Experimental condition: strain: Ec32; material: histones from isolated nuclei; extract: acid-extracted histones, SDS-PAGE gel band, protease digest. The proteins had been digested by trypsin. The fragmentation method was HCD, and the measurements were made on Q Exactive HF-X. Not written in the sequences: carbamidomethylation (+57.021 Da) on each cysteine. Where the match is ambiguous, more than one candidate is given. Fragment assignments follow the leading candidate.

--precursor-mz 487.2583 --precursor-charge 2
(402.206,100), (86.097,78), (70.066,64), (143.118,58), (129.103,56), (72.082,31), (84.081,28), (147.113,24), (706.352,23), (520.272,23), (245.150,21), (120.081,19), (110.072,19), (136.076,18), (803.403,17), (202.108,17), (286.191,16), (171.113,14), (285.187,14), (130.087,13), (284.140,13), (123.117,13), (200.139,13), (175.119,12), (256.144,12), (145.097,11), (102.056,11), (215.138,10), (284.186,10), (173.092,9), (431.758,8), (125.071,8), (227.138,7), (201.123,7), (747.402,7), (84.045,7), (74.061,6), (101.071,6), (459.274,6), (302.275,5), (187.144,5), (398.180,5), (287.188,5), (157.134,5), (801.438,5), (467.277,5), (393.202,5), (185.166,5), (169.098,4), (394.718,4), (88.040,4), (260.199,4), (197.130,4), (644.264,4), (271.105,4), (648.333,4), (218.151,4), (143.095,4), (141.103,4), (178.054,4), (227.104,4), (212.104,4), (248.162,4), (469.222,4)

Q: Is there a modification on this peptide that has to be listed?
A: No, none to report.

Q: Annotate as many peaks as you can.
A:
147.113 → y1 +K
248.162 → y2 +T
520.272 → y5 +NAS
706.352 → y6 +W
803.403 → y7 +P
402.206 → y7²⁺
171.113 → b2 +GL
129.103 → y1-H2O
130.087 → y1-NH3
393.202 → y7-H2O²⁺
143.118 → a2
256.144 → int PW-CO
284.140 → int PW
398.180 → int PWN
469.222 → int PWNA
70.066 → immonium P
74.061 → immonium T
84.081 → immonium K-NH3
86.097 → immonium L/I

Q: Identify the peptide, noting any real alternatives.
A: {"GLPWNASTK": "firm, 99%"}

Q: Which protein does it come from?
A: RRM domain-containing protein (Esi_0003_0226, D7FW49), residues 52 to 60.